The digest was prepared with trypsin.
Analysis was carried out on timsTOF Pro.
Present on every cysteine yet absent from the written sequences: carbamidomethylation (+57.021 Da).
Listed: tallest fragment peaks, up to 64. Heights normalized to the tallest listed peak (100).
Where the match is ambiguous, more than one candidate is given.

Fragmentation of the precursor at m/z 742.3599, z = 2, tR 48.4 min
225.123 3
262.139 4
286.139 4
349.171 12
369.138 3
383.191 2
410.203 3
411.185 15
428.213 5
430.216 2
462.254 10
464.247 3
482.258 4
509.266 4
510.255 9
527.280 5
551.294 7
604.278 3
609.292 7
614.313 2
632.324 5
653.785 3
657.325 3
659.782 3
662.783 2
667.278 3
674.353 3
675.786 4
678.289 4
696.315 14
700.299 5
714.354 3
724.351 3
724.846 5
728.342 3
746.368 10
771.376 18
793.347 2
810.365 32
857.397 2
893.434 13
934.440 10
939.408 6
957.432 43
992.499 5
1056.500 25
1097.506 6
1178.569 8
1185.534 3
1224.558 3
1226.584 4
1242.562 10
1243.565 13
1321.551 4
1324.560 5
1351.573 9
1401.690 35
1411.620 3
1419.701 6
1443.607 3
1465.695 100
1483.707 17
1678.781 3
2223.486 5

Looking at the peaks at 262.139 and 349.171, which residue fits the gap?
The peaks are 87.032 apart, matching serine (S) with residue mass 87.032.

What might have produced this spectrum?
QLGEVFNSM(+15.99)ISDK (very strong)

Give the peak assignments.
225.123 is b2-NH3; 262.139 is y2; 286.139 is int GEV; 349.171 is y3; 410.203 is b4-H2O; 411.185 is b4-NH3; 428.213 is b4; 462.254 is y4; 509.266 is b5-H2O; 510.255 is b5-NH3; 527.280 is b5; 609.292 is y5; 632.324 is y6-CH4SO; 657.325 is b6-NH3; 674.353 is b6; 696.315 is y6; 746.368 is y7-CH4SO; 810.365 is y7; 893.434 is y8-CH4SO; 957.432 is y8; 992.499 is y9-CH4SO; 1056.500 is y9; 1178.569 is y11-CH4SO; 1185.534 is y10; 1224.558 is y11-H2O; 1242.562 is y11; 1243.565 is y11 M+1; 1483.707 is p

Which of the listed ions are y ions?
y2, y3, y4, y5, y6, y7, y8, y9, y10 and y11.